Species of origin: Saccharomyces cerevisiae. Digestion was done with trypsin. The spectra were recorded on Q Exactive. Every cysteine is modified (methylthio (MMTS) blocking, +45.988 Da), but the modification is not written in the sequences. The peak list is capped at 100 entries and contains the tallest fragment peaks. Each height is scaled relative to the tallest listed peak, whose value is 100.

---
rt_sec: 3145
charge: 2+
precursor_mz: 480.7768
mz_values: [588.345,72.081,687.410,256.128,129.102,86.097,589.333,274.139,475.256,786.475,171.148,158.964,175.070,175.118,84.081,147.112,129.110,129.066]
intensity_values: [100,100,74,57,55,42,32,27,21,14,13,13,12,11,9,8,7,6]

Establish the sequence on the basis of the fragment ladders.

For precursor m/z 480.7768 and charge 2+: neutral mass 959.539 Da.

y-ion ladder, read starting at the C-terminus, from H2O plus a proton (19.018):
y1 175.118: +156.100 = R
y ion 475.256: +300.138 = maybe H + Y, or N + W; order not shown
y ion 588.345: +113.089 = L/I
y ion 687.410: +99.065 = V
y ion 786.475: +99.065 = V
What remains between the final y ion and the whole peptide (MH+)? 174.07 = a gap consistent with S + S

b ladder (N-terminus first), start = proton (1.007):
b2 175.070: +174.063 = a gap consistent with S + S
b3 274.139: +99.069 = V

These singly charged ions give only part of the sequence: <174.063>VVL<300.138>R. Read L as L or I.

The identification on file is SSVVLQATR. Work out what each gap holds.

174.063: SS, 174.064 by calculation
300.138: QAT, 300.143 by calculation
Total: 959.540 Da calculated, 959.539 Da from the precursor.

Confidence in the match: 99%
Ion assignments: {"y1": 175.118, "y4": 475.256, "y5": 588.345, "y6": 687.410, "y7": 786.475, "b2": 175.070, "b3": 274.139, "b3-H2O": 256.128, "immonium V": 72.081, "immonium L/I": 86.097}